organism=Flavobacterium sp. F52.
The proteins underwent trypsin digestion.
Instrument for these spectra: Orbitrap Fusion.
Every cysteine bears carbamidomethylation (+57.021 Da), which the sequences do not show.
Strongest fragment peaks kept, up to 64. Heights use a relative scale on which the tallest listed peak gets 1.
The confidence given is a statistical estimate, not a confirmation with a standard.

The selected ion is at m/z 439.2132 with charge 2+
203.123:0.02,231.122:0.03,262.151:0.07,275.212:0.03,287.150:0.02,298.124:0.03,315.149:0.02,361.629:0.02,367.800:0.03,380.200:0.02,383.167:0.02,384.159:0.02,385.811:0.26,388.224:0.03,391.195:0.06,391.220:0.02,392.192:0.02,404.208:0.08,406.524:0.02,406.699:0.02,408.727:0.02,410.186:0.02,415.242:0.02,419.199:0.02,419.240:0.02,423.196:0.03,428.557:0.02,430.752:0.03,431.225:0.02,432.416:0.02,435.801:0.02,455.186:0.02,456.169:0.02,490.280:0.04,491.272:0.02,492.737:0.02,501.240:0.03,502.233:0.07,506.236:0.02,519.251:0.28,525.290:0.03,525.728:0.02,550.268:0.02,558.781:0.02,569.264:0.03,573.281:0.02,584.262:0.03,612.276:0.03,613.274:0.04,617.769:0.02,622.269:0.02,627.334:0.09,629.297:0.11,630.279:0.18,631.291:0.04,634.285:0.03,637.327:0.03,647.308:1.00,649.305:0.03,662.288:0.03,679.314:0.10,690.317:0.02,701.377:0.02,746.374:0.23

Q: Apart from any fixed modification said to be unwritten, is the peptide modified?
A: No modifications to list.

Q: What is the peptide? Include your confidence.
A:
1. MVQQESR [almost certain]

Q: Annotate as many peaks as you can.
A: 203.123 = a2, 262.151 = y2, 315.149 = y5-H2O++, 391.195 = y3, 501.240 = y4-H2O, 519.251 = y4, 629.297 = y5-H2O, 630.279 = y5-NH3, 647.308 = y5, 746.374 = y6